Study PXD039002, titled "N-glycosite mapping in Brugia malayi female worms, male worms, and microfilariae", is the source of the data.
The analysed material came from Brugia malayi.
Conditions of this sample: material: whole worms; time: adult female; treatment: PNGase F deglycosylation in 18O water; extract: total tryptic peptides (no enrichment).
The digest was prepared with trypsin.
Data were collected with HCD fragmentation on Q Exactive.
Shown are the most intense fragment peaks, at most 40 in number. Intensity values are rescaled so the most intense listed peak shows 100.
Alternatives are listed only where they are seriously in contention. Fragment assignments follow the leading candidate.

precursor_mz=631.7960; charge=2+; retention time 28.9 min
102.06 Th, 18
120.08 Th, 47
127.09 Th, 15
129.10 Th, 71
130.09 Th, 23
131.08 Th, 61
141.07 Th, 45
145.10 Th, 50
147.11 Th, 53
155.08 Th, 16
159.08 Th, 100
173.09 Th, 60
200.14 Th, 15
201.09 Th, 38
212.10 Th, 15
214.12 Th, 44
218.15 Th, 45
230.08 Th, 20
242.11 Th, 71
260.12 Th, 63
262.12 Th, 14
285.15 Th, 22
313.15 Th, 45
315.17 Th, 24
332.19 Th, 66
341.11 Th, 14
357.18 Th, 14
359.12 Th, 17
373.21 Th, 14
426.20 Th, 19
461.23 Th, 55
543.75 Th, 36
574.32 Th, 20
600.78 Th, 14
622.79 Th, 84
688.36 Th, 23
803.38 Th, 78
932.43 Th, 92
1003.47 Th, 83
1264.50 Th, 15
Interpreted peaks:
m/z 102.06: E immonium
m/z 129.10: y1-H2O
m/z 130.09: y1-NH3
m/z 131.08: a2
m/z 141.07: b2-H2O
m/z 145.10: TA-CO internal
m/z 147.11: y1
m/z 155.08: TA-H2O internal
m/z 159.08: b2
m/z 173.09: TA internal
m/z 200.14: y2-H2O
m/z 201.09: AE internal
m/z 218.15: y2
m/z 230.08: DN internal
m/z 242.11: b3-H2O
m/z 260.12: b3
m/z 313.15: b4-H2O
m/z 315.17: y3-NH3
m/z 332.19: y3
m/z 341.11: EDN-H2O internal
m/z 357.18: NLE internal
m/z 359.12: EDN internal
m/z 461.23: y4
m/z 543.75: y10-H2O++
m/z 574.32: y5
m/z 622.79: p-H2O++
m/z 688.36: y6
m/z 803.38: y7
m/z 932.43: y8
m/z 1003.47: y9
Best match: TGTAEDNLENAK, 0.99
Molecular formula: C50H83N15O23
Calculated monoisotopic mass: 1261.5786 Da
Precursor error: -0.9 ppm
Intensity explained: 87%
Bond coverage: 10 of 11
Residues the ladder does not order: T1-G2